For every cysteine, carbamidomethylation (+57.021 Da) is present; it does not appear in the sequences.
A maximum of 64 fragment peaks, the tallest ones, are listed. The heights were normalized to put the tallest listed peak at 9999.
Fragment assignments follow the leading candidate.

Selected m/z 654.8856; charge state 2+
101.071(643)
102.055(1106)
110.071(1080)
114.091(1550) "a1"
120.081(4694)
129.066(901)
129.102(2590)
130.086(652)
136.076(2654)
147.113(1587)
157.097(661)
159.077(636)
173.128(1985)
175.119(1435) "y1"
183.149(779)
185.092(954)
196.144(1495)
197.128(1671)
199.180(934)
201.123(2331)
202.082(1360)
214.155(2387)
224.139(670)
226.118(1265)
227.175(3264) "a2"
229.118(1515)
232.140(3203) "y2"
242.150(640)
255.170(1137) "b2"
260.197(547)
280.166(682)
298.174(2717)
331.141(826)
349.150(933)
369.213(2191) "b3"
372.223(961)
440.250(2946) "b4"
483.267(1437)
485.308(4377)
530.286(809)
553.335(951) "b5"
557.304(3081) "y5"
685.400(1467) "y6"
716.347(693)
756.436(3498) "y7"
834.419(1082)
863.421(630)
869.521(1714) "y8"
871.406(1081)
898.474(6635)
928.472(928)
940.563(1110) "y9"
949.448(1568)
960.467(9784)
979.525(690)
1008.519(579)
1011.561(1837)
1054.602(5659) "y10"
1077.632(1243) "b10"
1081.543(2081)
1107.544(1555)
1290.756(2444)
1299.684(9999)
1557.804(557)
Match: [+42.0106]-VINALAKPIDGR (confidence 75%); something unlisted (confidence 25%)
Neutral mass: 1307.757 Da

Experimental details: The material is from Nicotiana benthamiana. Sample details: material: leaf nuclear fractions and isolated Cajal bodies; extract: fluorescence-activated sorted nuclei and particles, crosslink reversed; method: label-free, Orbitrap Exploris 480, top20 HCD; pooled peak list. Proteins were subjected to digestion with trypsin. The software merged each recognised isotope cluster into one peak at charge 1.